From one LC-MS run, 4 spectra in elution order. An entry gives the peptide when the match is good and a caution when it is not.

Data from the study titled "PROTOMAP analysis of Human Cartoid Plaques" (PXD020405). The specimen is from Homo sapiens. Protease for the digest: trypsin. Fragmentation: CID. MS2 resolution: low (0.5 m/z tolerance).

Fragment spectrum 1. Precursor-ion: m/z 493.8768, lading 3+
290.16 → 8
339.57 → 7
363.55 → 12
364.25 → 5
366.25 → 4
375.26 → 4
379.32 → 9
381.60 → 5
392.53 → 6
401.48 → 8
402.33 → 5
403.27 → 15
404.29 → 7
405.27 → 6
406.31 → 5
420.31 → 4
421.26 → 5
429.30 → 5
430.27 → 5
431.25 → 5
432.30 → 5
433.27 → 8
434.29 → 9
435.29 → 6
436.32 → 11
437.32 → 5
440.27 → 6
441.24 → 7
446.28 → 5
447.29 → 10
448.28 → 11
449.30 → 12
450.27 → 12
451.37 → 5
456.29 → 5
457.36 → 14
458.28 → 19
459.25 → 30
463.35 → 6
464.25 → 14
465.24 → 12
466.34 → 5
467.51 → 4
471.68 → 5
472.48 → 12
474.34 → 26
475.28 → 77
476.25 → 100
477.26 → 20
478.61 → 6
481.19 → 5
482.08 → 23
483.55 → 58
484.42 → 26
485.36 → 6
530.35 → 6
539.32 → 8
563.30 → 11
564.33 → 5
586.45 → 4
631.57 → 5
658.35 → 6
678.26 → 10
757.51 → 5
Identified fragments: 290.16 = y2 +S[+27.9949]R, 403.27 = y3 +I, 563.30 = y4 +C[+57.0215], 678.26 = y5 +D, 483.55 = y8^2+ +ASE, 459.25 = b8^2+, 564.33 = y4 isotope
Peptide call: TFHEASEDC[+57.0215]IS[+27.9949]R
Estimated confidence: fairly confident, 85%
Elemental formula: C60H90N18O24S; Precursor error: -0.7 ppm; Source protein: Tetranectin (CLEC3B, P05452); Neutral mass: 1478.609 Da; Order not fixed by the main ion series: T1-E4, A5-E7, S11-R12

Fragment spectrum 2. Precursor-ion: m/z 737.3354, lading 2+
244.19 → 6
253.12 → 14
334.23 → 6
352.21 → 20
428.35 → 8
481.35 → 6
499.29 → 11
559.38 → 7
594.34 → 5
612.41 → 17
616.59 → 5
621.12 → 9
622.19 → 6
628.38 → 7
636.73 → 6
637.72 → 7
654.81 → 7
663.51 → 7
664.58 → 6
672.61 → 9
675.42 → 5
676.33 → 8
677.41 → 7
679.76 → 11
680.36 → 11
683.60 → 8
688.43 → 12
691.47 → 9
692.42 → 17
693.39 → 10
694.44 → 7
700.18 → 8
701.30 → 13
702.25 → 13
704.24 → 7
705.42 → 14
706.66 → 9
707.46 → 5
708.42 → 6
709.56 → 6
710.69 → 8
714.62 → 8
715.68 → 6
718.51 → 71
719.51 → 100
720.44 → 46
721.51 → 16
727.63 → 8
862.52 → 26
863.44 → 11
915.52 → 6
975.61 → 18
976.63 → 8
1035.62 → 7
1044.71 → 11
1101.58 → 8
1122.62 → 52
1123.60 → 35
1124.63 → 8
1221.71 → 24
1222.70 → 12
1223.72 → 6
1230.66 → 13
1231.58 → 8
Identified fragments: 244.19 = y2 +PK, 559.38 = y5 +GEE, 862.52 = y7 +C[+57.0215]E[+14.0157], 975.61 = y8 +L, 1122.62 = y9 +F, 1221.71 = y10 +V, 253.12 = b2 +DH, 352.21 = b3 +V, 499.29 = b4 +F, 612.41 = b5 +L, 915.52 = b7 +C[+57.0215]E[+14.0157], 1101.58 = b9 +GE, 1230.66 = b10 +E, 334.23 = b3-H2O, 481.35 = b4-H2O, 594.34 = b5-H2O, 863.44 = y7 isotope, 976.63 = y8 isotope, 1123.60 = y9 isotope, 1222.70 = y10 isotope, 1231.58 = b10 isotope
Peptide call: DHVFLC[+57.0215]E[+14.0157]GEEPK
Estimated confidence: fairly confident, 85%
Elemental formula: C64H96N16O22S; Precursor error: -2.9 ppm; Source protein: Jupiter microtubule associated homolog 2 (JPT2, Q9H910); Neutral mass: 1472.656 Da; Order not fixed by the main ion series: D1-H2, C6-E7, G8-E9, P11-K12

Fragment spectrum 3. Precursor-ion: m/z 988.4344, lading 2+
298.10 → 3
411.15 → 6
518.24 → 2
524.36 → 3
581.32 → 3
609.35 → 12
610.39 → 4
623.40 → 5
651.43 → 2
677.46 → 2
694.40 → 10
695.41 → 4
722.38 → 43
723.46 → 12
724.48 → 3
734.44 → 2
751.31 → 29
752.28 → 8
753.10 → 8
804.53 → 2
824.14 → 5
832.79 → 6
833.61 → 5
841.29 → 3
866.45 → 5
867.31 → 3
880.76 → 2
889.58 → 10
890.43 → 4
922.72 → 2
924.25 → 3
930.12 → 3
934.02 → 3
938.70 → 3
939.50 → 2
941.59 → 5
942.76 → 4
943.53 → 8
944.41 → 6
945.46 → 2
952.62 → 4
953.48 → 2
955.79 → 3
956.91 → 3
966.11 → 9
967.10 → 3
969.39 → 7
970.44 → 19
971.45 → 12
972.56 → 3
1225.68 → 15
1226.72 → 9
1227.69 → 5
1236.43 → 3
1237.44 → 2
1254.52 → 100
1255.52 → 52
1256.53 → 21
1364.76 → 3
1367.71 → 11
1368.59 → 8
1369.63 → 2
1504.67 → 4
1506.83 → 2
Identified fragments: 694.40 = y6, 751.31 = y7 +G, 866.45 = y8 +N[+0.9840], 1254.52 = y11 +PC[+57.0215]M, 1367.71 = y12 +L, 1504.67 = y13 +H, 753.10 = y13^2+, 889.58 = y15^2+ +IC[+57.0215], 609.35 = b5, 722.38 = b6 +L, 1225.68 = b10, 677.46 = y6-NH3, 1236.43 = y11-H2O, 581.32 = a5, 610.39 = b5 isotope, 695.41 = y6 isotope, 723.46 = b6 isotope, 752.28 = y7 isotope, 867.31 = y8 isotope, 1226.72 = b10 isotope, 1255.52 = y11 isotope, 1368.59 = y12 isotope
Peptide call: VVIC[+57.0215]HLPC[+57.0215]MN[+0.9840]GGQC[+57.0215]SSR
Estimated confidence: fairly confident, 90%
Elemental formula: C78H130N26O26S4; Precursor error: +0.5 ppm; Source protein: Latent-transforming growth factor beta-binding protein 1 (LTBP1, Q14766); Neutral mass: 1974.854 Da; Order not fixed by the main ion series: I3-C4, P7-M9, G12-R17

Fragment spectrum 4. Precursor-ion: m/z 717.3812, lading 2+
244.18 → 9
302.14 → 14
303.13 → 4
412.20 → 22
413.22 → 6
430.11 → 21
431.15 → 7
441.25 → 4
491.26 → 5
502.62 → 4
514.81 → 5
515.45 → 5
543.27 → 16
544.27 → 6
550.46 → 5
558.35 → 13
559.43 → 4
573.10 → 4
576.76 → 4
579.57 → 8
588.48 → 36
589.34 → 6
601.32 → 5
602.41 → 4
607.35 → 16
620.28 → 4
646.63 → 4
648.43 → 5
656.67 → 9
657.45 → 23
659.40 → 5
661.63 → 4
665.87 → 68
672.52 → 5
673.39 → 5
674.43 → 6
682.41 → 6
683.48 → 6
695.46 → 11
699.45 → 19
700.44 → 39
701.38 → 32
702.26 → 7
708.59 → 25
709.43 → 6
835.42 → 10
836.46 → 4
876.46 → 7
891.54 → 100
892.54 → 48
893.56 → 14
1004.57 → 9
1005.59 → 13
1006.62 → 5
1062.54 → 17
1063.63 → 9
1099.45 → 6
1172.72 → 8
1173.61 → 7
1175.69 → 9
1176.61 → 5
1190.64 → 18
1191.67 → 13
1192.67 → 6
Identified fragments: 244.18 = y2 +PK, 558.35 = y6, 695.46 = y7 +H, 891.54 = y9 +PV, 1004.57 = y10 +I, 302.14 = b2 +[+27.9949]-LC[+57.0215], 430.11 = b3 +Q, 543.27 = b4 +I, 876.46 = b7 +PVH, 1190.64 = b11, 412.20 = b3-H2O, 708.59 = precursor-H2O^2+, 431.15 = b3 isotope, 544.27 = b4 isotope, 559.43 = y6 isotope, 892.54 = y9 isotope, 1191.67 = b11 isotope
Peptide call: [+27.9949]-LC[+57.0215]QIPVHGASVPK
Estimated confidence: leaning, 80%
Neutral mass: 1432.748 Da